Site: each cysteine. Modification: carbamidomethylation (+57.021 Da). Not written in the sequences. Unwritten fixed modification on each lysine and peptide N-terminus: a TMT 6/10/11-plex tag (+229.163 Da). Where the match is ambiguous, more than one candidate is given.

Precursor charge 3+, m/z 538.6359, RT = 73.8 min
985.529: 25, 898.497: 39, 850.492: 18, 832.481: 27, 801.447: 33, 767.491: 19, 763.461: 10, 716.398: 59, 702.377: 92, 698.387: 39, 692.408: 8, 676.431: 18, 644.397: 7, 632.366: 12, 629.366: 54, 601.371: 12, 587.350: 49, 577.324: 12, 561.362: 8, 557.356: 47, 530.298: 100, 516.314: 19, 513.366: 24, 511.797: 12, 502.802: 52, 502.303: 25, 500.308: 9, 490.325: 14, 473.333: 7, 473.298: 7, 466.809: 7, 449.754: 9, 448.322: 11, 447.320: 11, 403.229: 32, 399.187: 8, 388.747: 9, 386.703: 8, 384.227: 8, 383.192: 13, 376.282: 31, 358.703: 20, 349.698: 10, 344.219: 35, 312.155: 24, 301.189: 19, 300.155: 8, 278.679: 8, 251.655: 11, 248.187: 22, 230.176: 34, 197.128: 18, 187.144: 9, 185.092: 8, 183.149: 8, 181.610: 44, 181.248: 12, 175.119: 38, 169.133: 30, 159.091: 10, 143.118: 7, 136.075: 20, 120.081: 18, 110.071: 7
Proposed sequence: NWVSPVDAIVER
Chance of being right: 0.99
Monoisotopic mass: 1612.8776 Da
Error: +5.1 ppm
Intensity explained: 43%
Backbone bonds with an ion: 8 of 11
Residues whose order the peaks leave open: N1-V3, V10-E11
Interpreted peaks: 702.377 y6, 716.398 b4, 629.366 b3, 587.350 y5, 698.387 b4-18, 898.497 y8, 175.119 y1, 801.447 y7, 403.229 y3, 169.133 PV-28 internal, 985.529 y9, 312.155 PVD internal, 516.314 y4, 197.128 PV internal, 383.192 PVDA internal, 601.371 a3, 159.091 immonium W, 449.754 y8^2, 399.187 SPVD internal, 300.155 DAI internal, 185.092 SP internal

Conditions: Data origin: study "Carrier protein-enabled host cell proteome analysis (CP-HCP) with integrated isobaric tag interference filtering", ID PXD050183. The sample is from Escherichia coli. Conditions of this sample: strain: DH5-alpha; material: cell lysate digest; medium: LB broth. Digestion protease: trypsin. Peptides were fragmented with HCD and the spectra were recorded on Orbitrap Fusion.